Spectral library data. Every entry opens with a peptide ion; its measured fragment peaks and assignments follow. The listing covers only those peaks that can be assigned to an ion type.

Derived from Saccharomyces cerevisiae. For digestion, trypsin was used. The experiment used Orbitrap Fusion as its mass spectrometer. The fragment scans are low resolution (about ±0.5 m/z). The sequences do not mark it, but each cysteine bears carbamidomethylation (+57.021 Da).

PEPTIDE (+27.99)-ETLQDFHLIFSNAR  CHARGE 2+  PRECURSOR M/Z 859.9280
> pic 354.20 / 99 b3-H2O
> pic 372.18 / 148 b3
> pic 447.29 / 253 y4
> pic 479.40 / 50 y8²⁺
> pic 482.29 / 51 b4-H2O
> pic 552.94 / 114 y9²⁺
> pic 594.37 / 999 y5
> pic 595.38 / 187 y5+i
> pic 597.34 / 100 b5-H2O
> pic 610.50 / 60 y10²⁺
> pic 615.31 / 169 b5
> pic 674.40 / 63 y11²⁺
> pic 707.47 / 891 y6
> pic 708.42 / 197 y6+i
> pic 731.07 / 162 y12²⁺
> pic 762.43 / 53 b6
> pic 781.69 / 183 y13²⁺
> pic 820.52 / 749 y7
> pic 821.53 / 226 y7+i
> pic 851.20 / 224 prec-H2O²⁺
> pic 871.47 / 86 a7
> pic 899.44 / 499 b7
> pic 900.47 / 171 b7+i
> pic 957.61 / 723 y8
> pic 958.61 / 280 y8+i
> pic 1012.56 / 557 b8
> pic 1013.58 / 206 b8+i
> pic 1104.68 / 440 y9
> pic 1105.67 / 156 y9+i
> pic 1125.62 / 570 b9
> pic 1126.65 / 212 b9+i
> pic 1219.68 / 425 y10
> pic 1220.72 / 188 y10+i
> pic 1272.74 / 161 b10
> pic 1273.71 / 73 b10+i
> pic 1347.71 / 176 y11
> pic 1348.78 / 78 y11+i
Probability correct: 0.90